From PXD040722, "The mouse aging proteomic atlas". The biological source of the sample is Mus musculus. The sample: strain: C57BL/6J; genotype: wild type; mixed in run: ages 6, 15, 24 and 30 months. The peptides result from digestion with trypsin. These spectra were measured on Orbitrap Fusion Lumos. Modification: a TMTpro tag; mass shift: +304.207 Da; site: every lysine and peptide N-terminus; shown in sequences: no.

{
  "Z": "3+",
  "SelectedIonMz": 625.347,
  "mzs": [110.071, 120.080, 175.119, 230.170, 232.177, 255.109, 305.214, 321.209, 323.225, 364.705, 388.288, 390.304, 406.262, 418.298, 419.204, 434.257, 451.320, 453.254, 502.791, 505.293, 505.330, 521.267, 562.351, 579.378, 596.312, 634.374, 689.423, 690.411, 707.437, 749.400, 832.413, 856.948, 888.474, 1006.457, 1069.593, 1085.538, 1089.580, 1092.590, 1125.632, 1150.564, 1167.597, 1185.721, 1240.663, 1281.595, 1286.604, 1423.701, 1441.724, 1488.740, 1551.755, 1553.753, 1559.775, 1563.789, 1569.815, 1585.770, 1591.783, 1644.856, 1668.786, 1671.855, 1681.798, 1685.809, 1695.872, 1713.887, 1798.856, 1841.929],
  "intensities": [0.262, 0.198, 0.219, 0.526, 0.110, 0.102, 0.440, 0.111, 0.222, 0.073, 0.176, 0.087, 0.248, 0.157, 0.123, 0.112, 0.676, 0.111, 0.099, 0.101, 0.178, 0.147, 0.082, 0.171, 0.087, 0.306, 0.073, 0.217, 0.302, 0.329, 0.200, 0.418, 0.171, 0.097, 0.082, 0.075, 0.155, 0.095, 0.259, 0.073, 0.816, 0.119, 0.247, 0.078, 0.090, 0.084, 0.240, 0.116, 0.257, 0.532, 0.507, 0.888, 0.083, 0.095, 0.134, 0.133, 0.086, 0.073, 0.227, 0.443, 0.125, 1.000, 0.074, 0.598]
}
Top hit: TVEDRFDQQK
Estimated confidence: 0.99
Formula: C69[13C]14H134N18[15N]4O26; Calculated mass: 1873.0191 Da; Cleavages seen: 8 of 9; From protein: Desmoplakin (Dsp, E9Q557); Order not shown by the fragments: F6-D7
Peaks accounted for: {"b_7": 1167.60, "y_1": 451.32, "tag ion": 305.21, "b_4": 749.40, "b_3": 634.37, "y_3": 707.44, "y_6": 1125.63, "b_1": 406.26, "y_7": 1240.66, "y_3-NH3": 690.41, "imm. F": 120.08, "b_2": 505.33, "b_5-NH3": 888.47, "y_2": 579.38, "int. DRF": 419.20, "b_5^2": 453.25, "b_9": 1423.70, "y_2-NH3": 562.35, "y_3-H2O": 689.42, "b_7-NH3": 1150.56}